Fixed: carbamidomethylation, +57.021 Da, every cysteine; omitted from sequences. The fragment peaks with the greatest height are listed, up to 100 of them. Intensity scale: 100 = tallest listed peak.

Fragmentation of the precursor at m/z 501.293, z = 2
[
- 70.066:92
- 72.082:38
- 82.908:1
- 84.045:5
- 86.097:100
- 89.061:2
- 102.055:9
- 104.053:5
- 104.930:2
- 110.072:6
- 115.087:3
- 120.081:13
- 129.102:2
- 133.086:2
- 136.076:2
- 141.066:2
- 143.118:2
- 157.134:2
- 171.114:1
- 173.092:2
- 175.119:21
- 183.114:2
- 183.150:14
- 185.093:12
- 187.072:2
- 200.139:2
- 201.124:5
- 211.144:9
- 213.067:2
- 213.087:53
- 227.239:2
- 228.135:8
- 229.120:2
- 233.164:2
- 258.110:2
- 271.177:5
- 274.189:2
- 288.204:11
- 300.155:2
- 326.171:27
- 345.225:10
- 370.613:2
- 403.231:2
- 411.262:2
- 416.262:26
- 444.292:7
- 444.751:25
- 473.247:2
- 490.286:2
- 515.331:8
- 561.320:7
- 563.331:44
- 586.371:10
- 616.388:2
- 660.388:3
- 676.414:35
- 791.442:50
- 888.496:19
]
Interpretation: LPDLFAAVR
Certainty: 99%
Monoisotopic mass: 1000.5706 Da | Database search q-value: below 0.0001 | Neutral mass: 1000.571 Da | Stretches of unproven order: none
Ion assignments:
175.119,y1+
274.189,y2+
345.225,y3+
416.262,y4+
563.331,y5+
676.414,y6+
791.442,y7+
888.496,y8+
444.751,y8++
211.144,b2+
326.171,b3+
183.150,a2+
143.118,int(AV-CO)
171.114,int(AV)
185.093,int(PD-CO)
201.124,int(DL-CO)
213.087,int(PD)
229.120,int(DL)
70.066,immonium P
72.082,immonium V
86.097,immonium L/I
120.081,immonium F

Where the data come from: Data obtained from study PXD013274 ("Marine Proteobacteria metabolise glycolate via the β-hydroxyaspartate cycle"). The sample is from Paracoccus denitrificans PD1222. The sample: strain: PD1222; material: cells; time: mid-exponential phase; extract: SDS lysate, tryptic peptides (SP3). The peptides result from digestion with trypsin. Instrument | Q Exactive.